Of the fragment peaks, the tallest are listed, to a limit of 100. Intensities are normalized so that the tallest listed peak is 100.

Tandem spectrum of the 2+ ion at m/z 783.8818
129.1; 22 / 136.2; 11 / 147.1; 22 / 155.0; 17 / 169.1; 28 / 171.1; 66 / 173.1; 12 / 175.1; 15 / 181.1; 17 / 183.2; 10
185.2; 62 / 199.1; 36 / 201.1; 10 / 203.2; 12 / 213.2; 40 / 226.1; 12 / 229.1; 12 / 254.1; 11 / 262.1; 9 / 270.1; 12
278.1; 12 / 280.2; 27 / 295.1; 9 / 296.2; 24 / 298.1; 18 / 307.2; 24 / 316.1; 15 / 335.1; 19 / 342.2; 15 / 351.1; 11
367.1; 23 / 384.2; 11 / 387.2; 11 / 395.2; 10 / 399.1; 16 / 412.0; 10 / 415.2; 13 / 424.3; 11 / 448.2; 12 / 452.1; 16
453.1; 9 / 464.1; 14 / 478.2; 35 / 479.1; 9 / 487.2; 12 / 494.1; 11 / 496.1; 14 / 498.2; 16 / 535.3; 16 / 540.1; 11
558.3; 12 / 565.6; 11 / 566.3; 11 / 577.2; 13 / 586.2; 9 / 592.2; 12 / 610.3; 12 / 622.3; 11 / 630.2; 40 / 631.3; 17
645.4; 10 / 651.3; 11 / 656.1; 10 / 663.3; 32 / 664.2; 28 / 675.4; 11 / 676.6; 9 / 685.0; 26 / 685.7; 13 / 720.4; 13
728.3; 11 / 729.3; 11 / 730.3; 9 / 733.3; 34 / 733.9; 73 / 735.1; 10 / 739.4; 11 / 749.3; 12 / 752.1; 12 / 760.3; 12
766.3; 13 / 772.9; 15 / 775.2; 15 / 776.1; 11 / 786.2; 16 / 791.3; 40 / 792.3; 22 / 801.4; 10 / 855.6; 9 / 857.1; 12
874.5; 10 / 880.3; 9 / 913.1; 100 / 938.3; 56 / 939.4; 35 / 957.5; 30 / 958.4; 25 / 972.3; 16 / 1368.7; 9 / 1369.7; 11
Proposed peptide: IVESSLFQQAEC[Carbamidomethyl]R
Est. probability: 99%
Molecular formula: C66H107N19O23S
Theoretical neutral mass: 1565.7508 Da
Backbone bonds with an ion: 9 of 12
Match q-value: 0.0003
From protein: Dedicator of cytokinesis protein 5 (Dock5, B2RY04)
Position in protein: 863-875
Neutral mass: 1565.749 Da
Peak annotations:
175.1 → y1
335.1 → y2
464.1 → y3
535.3 → y4
663.3 → y5
791.3 → y6
938.3 → y7
213.2 → b2
342.2 → b3
498.2 → b5-H2O
185.2 → a2
775.2 → prec-H2O++
792.3 → y6 M+1
939.4 → y7 M+1

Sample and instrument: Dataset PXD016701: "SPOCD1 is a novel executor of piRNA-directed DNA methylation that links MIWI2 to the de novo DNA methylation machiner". The sample under study is from Mus musculus. Recorded for this sample: material: foetal testis; time: embryonic day 16.5; genotype: Spocd1 HA-tagged (Spocd1HA/+); treatment: benzonase; extract: anti-HA immunoprecipitation. Protein cleavage by trypsin. The instrument in this experiment was Orbitrap Fusion Lumos; ions were fragmented by HCD. MS2 resolution: low (0.5 m/z tolerance).